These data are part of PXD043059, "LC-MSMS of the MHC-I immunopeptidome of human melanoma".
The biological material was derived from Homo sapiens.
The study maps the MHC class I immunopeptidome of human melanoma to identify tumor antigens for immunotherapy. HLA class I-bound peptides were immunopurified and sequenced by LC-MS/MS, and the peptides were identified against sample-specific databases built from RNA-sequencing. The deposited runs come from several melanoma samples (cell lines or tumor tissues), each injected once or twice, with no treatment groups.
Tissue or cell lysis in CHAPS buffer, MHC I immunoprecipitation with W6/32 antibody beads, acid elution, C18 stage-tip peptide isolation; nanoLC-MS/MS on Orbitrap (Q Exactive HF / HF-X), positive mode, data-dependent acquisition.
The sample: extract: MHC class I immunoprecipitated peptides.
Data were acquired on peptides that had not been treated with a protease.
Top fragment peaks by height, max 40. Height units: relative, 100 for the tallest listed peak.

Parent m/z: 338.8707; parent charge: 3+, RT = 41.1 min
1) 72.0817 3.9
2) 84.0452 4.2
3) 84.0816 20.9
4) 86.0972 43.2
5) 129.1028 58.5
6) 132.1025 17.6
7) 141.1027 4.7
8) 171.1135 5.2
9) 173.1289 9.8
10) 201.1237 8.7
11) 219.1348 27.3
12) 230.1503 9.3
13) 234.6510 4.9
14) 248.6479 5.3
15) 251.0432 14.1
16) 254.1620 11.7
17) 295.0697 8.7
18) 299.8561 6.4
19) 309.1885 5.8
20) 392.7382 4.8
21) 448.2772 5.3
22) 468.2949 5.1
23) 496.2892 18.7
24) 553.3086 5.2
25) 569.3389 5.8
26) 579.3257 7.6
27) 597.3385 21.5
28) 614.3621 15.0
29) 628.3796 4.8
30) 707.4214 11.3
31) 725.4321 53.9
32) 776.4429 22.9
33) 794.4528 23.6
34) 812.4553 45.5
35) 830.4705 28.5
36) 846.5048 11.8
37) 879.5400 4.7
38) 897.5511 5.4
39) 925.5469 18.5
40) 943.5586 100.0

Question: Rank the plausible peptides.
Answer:
* APRLETKSL	99%

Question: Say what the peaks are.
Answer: 132.1025 y1, 219.1348 y2, 448.2772 y4, 846.5048 y7, 943.5586 y8, 201.1237 y2-H2O, 925.5469 y8-H2O, 141.1027 a2, 496.2892 PRLE internal, 597.3385 PRLET internal, 725.4321 PRLETK internal, 84.0452 imm(E-H2O), 84.0816 imm(K-NH3), 86.0972 imm(L/I)

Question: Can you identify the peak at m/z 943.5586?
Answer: m/z 943.5586 is identified as y8, representing the last 8 residues (PRLETKSL), charge 1+.

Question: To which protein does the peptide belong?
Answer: RNA demethylase ALKBH5 (ALKBH5, Q6P6C2), residues 289 to 297.

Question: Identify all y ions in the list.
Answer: y1, y2, y4, y7 and y8.

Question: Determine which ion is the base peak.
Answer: m/z 943.5586 is due to y8, that is, the last 8 residues (PRLETKSL), charge 1+.